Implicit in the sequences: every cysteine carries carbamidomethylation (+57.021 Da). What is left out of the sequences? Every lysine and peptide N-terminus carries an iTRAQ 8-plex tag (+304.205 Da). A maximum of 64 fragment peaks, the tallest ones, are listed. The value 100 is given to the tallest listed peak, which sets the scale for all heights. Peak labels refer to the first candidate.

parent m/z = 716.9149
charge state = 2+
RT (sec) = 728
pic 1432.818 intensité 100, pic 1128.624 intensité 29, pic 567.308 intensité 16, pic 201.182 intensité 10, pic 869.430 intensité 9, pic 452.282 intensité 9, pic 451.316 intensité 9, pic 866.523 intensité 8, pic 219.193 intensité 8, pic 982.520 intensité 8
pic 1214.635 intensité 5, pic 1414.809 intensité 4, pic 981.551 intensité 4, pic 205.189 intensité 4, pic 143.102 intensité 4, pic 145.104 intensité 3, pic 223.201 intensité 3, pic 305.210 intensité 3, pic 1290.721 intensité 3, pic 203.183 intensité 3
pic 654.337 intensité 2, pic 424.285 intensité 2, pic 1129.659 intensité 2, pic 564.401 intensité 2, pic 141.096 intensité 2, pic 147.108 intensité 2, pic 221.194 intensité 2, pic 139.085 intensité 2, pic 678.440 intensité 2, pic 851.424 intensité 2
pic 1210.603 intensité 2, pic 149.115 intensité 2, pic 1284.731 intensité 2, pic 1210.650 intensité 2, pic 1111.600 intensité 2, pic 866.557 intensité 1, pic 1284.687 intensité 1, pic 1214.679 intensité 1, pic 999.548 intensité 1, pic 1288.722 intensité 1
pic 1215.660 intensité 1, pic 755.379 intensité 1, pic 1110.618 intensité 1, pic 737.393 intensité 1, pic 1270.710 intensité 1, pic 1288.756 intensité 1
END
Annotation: 451.316: y1+ +K | 564.401: y2+ +I | 678.440: y3+ +N | 866.523: y5+ +ST | 981.551: y6+ +D | 452.282: b1+ +F | 567.308: b2+ +D | 654.337: b3+ +S | 755.379: b4+ +T | 869.430: b5+ +N | 982.520: b6+ +I | 851.424: b5-H2O+ | 424.285: a1+ | 1432.818: prec+ | 305.210: cleaved tag
Proposed peptide: FDSTNIK (confidence 99%)
Modifications: only the fixed ones; Chemical formula: C50[13C]14H105N15[15N]2O19; Theoretical neutral mass: 1431.8183 Da; Precursor error: -2.1 ppm; Intensity explained: 62%; Cleavages seen: 6 of 6; Protein: Agglutinin (Ahy_B09g099017, A0A444XSM6); Precursor neutral mass: 1431.815 Da

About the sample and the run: Species: Arachis hypogaea. Conditions of this sample: run type: fraction series; material: shell; extract: high-pH reversed-phase peptide fraction; itraq channels: mixed treatment conditions. Peptides were produced with trypsin as the protease. Instrument | TripleTOF 5600.